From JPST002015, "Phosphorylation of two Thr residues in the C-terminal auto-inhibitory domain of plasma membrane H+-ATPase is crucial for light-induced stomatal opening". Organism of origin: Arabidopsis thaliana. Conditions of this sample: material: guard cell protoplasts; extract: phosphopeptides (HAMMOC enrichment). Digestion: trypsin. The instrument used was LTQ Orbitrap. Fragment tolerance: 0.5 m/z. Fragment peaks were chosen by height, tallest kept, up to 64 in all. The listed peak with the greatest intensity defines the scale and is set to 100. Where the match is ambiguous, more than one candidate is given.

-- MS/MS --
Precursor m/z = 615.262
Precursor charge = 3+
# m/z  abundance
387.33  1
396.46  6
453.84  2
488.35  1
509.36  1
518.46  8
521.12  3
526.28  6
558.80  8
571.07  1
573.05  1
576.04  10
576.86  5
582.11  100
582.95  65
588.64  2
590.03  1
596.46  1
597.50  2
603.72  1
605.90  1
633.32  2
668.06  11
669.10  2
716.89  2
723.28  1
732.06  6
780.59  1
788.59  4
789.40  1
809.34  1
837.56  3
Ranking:
#1 GILKS[+79.9663]DDEDEEDRSR - confident
Molecular formula: C69H115N22O35P
Share of listed intensity explained: 18%
Bonds covered: 4 of 14
Observed mass: 1842.764 Da
Order not shown by the fragments: G1-I2, K4-D6, D7-E8, D9-R15
Labelled peaks:
* 453.84 = y7++
* 521.12 = y12+++
* 558.80 = y13+++
* 576.04 = y9++
* 668.06 = y11-H3PO4++
* 732.06 = y12-H3PO4++
* 788.59 = y13-H3PO4++
* 837.56 = y13++